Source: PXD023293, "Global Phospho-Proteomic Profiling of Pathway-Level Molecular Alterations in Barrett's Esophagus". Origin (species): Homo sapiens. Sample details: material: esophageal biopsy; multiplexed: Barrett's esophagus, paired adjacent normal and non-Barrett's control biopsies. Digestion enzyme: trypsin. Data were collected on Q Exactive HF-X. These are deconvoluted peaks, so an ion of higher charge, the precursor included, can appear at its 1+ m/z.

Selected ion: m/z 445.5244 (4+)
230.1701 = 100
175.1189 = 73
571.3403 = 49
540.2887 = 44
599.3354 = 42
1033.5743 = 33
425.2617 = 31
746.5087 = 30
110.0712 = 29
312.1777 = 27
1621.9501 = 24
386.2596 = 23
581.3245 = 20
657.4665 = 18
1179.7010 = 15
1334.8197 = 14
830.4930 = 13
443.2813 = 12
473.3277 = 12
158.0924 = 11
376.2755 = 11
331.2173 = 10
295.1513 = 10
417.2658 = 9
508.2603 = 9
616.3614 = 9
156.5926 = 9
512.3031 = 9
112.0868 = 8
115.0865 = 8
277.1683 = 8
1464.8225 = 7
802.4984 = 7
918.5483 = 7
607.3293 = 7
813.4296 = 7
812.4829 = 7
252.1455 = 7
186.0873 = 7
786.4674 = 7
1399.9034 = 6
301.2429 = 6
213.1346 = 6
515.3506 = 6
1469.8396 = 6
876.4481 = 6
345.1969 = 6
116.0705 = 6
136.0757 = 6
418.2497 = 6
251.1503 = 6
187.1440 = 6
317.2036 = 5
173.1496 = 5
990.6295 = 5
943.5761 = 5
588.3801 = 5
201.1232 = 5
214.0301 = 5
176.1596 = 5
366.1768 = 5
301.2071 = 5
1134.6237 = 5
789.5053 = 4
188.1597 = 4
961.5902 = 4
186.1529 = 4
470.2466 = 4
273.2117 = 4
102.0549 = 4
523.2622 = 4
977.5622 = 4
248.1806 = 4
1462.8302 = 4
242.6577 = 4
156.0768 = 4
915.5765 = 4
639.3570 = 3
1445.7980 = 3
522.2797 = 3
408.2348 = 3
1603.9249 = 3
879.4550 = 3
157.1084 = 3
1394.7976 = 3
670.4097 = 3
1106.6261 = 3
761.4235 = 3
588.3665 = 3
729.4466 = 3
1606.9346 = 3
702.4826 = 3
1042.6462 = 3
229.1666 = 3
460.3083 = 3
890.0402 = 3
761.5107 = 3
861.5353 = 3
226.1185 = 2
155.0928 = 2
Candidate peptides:
#1 [TMT6plex]-AK[TMT6plex]MEDTLK[TMT6plex]R [99%]
PTMs: a TMT 6/10/11-plex tag on the N-terminus, a TMT 6/10/11-plex tag on K2 and a TMT 6/10/11-plex tag on K8
Elemental formula: C69[13C]12H142N17[15N]3O21S
Monoisotopic mass: 1778.0693 Da
Mass error: -0.4 ppm
Protein match: Glycine--tRNA ligase (GARS1, P41250)
Residues: 122-130
Peaks accounted for:
y1: 175.12
y4: 746.51
y5: 861.54
b1: 301.21
b3: 789.51
b4: 918.55
b5: 1033.57
b6: 1134.62
y1-H2O: 157.11
y1-NH3: 158.09
y2-NH3: 515.35
a1: 273.21
a3: 761.51
a6: 1106.63
parent²⁺: 890.04
immonium E: 102.05
immonium R-NH3: 112.09
cleaved tag: 230.17